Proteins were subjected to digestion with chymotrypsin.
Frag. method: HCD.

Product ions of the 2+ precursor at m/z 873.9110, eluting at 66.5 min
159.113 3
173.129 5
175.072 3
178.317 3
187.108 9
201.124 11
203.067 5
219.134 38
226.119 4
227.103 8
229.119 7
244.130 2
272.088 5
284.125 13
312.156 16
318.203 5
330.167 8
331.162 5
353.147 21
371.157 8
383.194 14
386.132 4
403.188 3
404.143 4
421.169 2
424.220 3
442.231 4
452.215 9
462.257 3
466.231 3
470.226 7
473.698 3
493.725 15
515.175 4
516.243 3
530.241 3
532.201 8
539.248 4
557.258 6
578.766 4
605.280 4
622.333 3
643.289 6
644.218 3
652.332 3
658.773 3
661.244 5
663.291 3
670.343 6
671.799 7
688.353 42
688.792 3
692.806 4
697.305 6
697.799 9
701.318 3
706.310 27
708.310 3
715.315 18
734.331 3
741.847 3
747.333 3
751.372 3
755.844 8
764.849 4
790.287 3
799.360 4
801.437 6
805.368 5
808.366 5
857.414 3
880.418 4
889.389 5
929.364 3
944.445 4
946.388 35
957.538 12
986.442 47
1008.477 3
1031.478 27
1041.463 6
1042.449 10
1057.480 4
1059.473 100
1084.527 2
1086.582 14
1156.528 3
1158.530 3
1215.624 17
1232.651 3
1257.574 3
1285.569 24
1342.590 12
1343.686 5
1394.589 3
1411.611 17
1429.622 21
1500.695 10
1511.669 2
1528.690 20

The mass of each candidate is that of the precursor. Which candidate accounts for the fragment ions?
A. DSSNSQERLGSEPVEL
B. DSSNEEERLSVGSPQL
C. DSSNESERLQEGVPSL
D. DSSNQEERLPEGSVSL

D, DSSNQEERLPEGSVSL. How many b and y ions does each candidate match? 4 for A, 4 for B, 7 for C and 29 for D.

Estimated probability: 99%
Fragment annotation:
  159.113 int(SV-CO)
  175.072 a2
  187.108 int(SV)
  201.124 y2-H2O
  203.067 b2
  219.134 y2
  226.119 int(GSV-H2O)
  227.103 int(PE)
  244.130 int(GSV)
  272.088 b3-H2O
  284.125 int(PEG)
  318.203 y3
  331.162 int(GSVS)
  371.157 int(PEGS)
  386.132 b4-H2O
  404.143 b4
  462.257 y5
  470.226 int(PEGSV)
  473.698 b8^2+
  515.175 b5-NH3
  530.241 b9^2+
  532.201 b5
  557.258 int(PEGSVS)
  578.766 b10^2+
  643.289 b11^2+
  644.218 b6-NH3
  661.244 b6
  663.291 b12-NH3^2+
  670.343 y7-H2O
  671.799 b12^2+
  688.353 y7
  706.310 b13-H2O^2+
  715.315 b13^2+
  755.844 b14-H2O^2+
  764.849 b14^2+
  790.287 b7
  799.360 b15-H2O^2+
  801.437 y8
  808.366 b15^2+
  929.364 b8-NH3
  946.388 b8
  957.538 y9
  1031.478 a9
  1041.463 b9-H2O
  1042.449 b9-NH3
  1059.473 b9
  1086.582 y10
  1156.528 b10
  1215.624 y11
  1257.574 a11
  1285.569 b11
  1342.590 b12
  1343.686 y12
  1411.611 b13-H2O
  1429.622 b13
  1500.695 a14
  1511.669 b14-NH3
  1528.690 b14